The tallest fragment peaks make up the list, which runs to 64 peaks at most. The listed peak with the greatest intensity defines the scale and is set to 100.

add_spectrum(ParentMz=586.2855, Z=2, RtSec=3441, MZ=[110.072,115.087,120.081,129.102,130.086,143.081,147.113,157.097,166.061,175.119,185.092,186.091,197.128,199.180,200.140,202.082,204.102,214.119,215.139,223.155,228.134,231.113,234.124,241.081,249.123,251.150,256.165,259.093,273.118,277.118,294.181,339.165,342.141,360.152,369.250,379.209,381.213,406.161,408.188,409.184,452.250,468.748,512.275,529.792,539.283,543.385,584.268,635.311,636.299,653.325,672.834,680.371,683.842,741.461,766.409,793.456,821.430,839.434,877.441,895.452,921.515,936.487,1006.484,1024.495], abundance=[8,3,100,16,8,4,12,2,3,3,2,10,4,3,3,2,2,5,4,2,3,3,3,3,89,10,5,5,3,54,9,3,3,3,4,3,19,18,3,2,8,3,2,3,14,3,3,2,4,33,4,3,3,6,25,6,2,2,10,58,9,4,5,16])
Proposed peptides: {"FEEINSASFK": 0.99}
Elemental formula: C53H78N12O18; Calculated mass: 1170.5557 Da; Mass error: +0.6 ppm; Intensity explained: 78%; Bonds covered: 9 of 9; From protein: non-chaperonin molecular chaperone ATPase (A0A0F7ST05); Residues: 306-315; Precursor neutral mass: 1170.556 Da; Residues whose order the peaks leave open: none
Ions assigned:
Imm-F 120.081
a2 249.123
y8 895.452
b2 277.118
y6 653.325
y7 766.409
y3 381.213
b3 406.161
y1-18 129.102
y9 1024.495
y5 539.283
y1 147.113
y8-18 877.441
y2 294.181
y4 452.250
y1-17 130.086
y9-18 1006.484
internal EE 259.093
y6-17 636.299
internal IN 228.134
internal IN-28 200.140
internal EE-18 241.081
internal NSAS 360.152
internal NSA 273.118
internal NS 202.082
y6-18 635.311
Probably mixed in: AAAAKPSSHPSFVDMIK, 3+, precursor 586.31. Ions: b2 143.081, b3 214.119, b9 821.430, y7 839.434, y8 936.487

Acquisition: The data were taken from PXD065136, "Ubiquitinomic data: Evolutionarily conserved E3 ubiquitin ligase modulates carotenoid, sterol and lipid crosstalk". Origin (species): Phaffia rhodozyma. Experimental condition: strain: CBS 6938; genotype: wild type; material: cells; time: 12 h culture; extract: K-ε-GG ubiquitin remnant peptide enrichment. The digesting enzyme was trypsin. Instrument: Q Exactive HF-X; fragmentation: HCD.